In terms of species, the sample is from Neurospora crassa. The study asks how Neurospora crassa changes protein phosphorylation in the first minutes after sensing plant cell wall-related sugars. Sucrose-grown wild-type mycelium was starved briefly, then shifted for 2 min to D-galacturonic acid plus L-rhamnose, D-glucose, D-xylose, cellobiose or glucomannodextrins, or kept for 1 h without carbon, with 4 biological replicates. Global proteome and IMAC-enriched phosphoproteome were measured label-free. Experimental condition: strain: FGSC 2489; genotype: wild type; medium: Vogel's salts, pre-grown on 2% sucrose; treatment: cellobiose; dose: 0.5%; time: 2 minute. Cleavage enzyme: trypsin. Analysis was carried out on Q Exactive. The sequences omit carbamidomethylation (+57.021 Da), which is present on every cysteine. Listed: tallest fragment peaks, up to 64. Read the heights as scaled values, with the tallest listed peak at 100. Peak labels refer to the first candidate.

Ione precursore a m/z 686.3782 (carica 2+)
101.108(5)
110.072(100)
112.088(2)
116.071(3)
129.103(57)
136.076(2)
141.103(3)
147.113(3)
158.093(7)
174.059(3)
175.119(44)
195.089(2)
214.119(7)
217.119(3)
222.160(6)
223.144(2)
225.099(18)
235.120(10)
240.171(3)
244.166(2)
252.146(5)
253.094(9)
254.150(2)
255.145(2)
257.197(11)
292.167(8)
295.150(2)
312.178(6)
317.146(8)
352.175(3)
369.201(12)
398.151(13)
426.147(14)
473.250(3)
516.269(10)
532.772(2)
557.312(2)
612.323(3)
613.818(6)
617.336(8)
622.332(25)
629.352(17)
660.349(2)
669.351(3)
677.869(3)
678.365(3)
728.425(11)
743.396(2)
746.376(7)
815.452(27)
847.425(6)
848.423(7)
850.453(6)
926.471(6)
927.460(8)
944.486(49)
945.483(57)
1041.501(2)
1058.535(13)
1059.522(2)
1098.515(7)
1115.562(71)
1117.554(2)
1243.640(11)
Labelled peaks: y1 at 175.12; y2 at 312.18; y3 at 369.20; y4 at 516.27; y5 at 629.35; y6 at 728.43; y7 at 815.45; y8 at 944.49; y9 at 1058.54; y10 at 1115.56; y11 at 1243.64; y11 2+ at 622.33; b2 at 257.20; b5 at 557.31; b7 at 743.40; y1-NH3 at 158.09; y2-NH3 at 295.15; y3-NH3 at 352.18; y5-NH3 at 612.32; y8-H2O at 926.47; y8-NH3 at 927.46; y9-NH3 at 1041.50; y11-NH3 2+ at 613.82; b2-NH3 at 240.17; a1 at 101.11; p-NH3 2+ at 677.87; internal GH at 195.09; imm H at 110.07; imm R-NH3 at 112.09; p-NH3 2+ iso1 at 678.37; y8 iso1 at 945.48
Leading candidate: KKGNESVLFGHR [99%]
Modifications: none | Chemical formula: C60H98N20O17 | Share of listed intensity explained: 69% | Backbone bonds with an ion: 11 of 11 | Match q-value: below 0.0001 | Protein: Phosphoserine phosphatase (NCU06554, Q1K8F2)